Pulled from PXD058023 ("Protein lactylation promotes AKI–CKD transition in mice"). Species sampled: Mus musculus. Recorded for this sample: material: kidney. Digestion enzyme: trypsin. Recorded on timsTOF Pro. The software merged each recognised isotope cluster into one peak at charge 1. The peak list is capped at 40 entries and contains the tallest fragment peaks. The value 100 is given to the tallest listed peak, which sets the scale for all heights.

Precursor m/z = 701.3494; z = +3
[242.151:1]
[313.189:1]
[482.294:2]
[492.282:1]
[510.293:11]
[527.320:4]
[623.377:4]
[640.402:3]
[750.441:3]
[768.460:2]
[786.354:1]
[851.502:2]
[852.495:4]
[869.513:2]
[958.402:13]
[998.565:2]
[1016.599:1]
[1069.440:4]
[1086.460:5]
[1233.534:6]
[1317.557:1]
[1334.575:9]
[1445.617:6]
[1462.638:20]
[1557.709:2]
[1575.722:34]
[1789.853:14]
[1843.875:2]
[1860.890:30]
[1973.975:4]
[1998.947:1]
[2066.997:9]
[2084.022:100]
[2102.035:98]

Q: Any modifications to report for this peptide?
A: Yes - hydroxyisobutyrylation on K4.

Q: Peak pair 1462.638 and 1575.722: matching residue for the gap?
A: Measured gap 113.084 versus residue mass 113.084: a match to leucine or isoleucine (L/I).

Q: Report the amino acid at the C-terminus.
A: Lysine [K].

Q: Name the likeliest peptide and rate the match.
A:
1) QLAK[+86.0368]IQTFQGDSDHNWK (confidence 0.90)

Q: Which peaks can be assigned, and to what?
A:
m/z 786.354: y6
m/z 958.402: y8
m/z 1086.460: y9
m/z 1233.534: y10
m/z 1334.575: y11
m/z 1462.638: y12
m/z 1575.722: y13
m/z 1789.853: y14
m/z 1860.890: y15
m/z 1973.975: y16
m/z 242.151: b2
m/z 313.189: b3
m/z 527.320: b4
m/z 640.402: b5
m/z 768.460: b6
m/z 869.513: b7
m/z 1069.440: y9-NH3
m/z 1317.557: y11-NH3
m/z 1445.617: y12-NH3
m/z 1557.709: y13-H2O
m/z 1843.875: y15-NH3
m/z 510.293: b4-NH3
m/z 623.377: b5-NH3
m/z 851.502: b7-H2O
m/z 998.565: b8-H2O
m/z 2102.035: precursor

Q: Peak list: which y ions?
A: y6, y8, y9, y10, y11, y12, y13, y14, y15 and y16.

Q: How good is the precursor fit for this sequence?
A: From the calculated m/z, 701.3482, an error of +1.7 ppm follows.

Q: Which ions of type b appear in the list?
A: b2, b3, b4, b5, b6 and b7.